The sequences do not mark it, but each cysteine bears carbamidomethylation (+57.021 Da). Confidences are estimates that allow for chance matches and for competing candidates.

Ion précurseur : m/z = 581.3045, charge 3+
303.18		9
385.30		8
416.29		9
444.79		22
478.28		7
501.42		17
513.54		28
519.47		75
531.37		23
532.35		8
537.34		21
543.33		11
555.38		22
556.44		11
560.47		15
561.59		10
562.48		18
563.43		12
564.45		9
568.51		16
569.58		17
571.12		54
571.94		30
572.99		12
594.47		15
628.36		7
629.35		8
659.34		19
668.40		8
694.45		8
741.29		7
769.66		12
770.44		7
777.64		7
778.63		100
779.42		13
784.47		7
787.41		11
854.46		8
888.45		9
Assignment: DAPASISVITQQDLQR
Reliability: secure, 99%
Modified residues: none; Calculated mass: 1740.9006 Da; Precursor mass error: -5.1 ppm; Matched intensity: 47%; Backbone bonds with an ion: 11 of 15; Precursor neutral mass: 1740.892 Da; Order not fixed by the main ion series: D1-A2, P3-A4, S5-I6, S7-V8
Peaks accounted for: 303.18: y2, 416.29: y3, 444.79: y7^2+, 478.28: b10^2+, 501.42: y8^2+, 531.37: y4, 532.35: y4 13C, 537.34: b6-H2O, 555.38: b6, 556.44: b6 13C, 594.47: y10^2+, 659.34: y5, 694.45: y12^2+, 741.29: b8, 778.63: y14^2+, 784.47: b15^2+, 787.41: y6, 854.46: b9, 888.45: y7

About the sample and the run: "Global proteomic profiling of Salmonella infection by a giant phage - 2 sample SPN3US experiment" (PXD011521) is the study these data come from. The study profiles the proteome of Salmonella enterica serovar Typhimurium cells infected with the giant phage SPN3US. It compares them with an uninfected culture at 20 minutes post infection. Each sample's gel lane was cut into six slices that were analysed separately. The peptides come from proteins digested with trypsin. Instrument = LTQ Orbitrap Velos. Fragment tolerance: 0.5 m/z.